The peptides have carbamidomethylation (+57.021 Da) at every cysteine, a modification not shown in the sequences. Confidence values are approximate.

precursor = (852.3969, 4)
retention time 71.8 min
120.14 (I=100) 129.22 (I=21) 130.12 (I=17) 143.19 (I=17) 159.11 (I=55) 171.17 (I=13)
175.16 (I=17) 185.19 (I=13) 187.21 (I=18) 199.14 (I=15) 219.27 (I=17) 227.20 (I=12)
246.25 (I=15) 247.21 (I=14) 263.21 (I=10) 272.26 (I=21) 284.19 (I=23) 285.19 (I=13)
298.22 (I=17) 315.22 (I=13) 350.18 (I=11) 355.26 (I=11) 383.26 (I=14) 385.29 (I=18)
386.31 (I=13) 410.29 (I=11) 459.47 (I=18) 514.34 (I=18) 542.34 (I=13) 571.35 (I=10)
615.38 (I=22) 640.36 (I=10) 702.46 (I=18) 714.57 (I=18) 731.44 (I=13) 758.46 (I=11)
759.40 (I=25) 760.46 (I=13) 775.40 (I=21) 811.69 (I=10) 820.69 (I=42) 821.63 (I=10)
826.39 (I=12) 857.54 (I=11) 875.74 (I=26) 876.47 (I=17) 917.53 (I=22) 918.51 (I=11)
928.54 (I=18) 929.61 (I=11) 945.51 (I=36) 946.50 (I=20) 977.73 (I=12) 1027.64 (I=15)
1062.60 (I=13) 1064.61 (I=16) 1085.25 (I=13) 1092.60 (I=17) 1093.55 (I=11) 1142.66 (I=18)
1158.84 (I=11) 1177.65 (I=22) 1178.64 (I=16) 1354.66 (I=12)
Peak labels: F immonium (120.14), W immonium (159.11), y1 (175.16), y3 (385.29), y4 (571.35), b6 (702.46), y11 2+ (714.57), y5 (731.44), b7 (759.40), b7 13C (760.46), y13 2+ or b13 2+ (820.69), a8 (917.53), b8 (945.51), b8 13C (946.50), y15 2+ (977.73), y8 (1062.60), a9 (1064.61), b9 (1092.60), b9 13C (1093.55), y9 (1177.65), y9 13C (1178.64), b11 (1354.66)
Interpretation: LRTESDGWFFDVWQPDHIDTTECWPLR, secure
Modified residues: only the fixed ones
Elemental formula: C155H216N40O46S
Monoisotopic mass: 3405.5513 Da
Precursor error: +2.1 ppm
Matched intensity: 46%
Bond coverage: 13 of 26
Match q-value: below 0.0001
Protein: Inducible lysine decarboxylase (cadA, P0A9H4)
Residues: 442-468
Protein's organism: Escherichia coli
Observed mass: 3405.558 Da
Order taken from the database: L1-D6, F10-D11, W13-D16, H17-I18, T20-E22, P25-L26

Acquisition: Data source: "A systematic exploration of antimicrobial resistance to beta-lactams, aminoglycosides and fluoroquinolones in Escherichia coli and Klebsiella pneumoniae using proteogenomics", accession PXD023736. The sample was obtained from Escherichia coli. Clinical Escherichia coli and Klebsiella pneumoniae isolates were profiled by whole genome sequencing, broth microdilution susceptibility testing and shotgun proteomics to see which antimicrobial resistance proteins can be detected by LC-MS/MS and explain resistance to beta-lactams, aminoglycosides and fluoroquinolones. Protein abundances, including porins, were compared between resistant and susceptible isolates. Overnight Mueller-Hinton II broth cultures pelleted; lysis in deoxycholate buffer with heat and sonication, reduction, alkylation, acetone precipitation, trypsin digestion; nano-LC C18 90-min gradient, Orbitrap Fusion Lumos DDA, HCD with ion trap MS/MS. Sample details: material: cell pellet; medium: Mueller-Hinton II broth; time: overnight culture. Protein digestion was performed with trypsin. These are HCD spectra acquired on Orbitrap Fusion Lumos. MS2 resolution: low (0.5 m/z tolerance).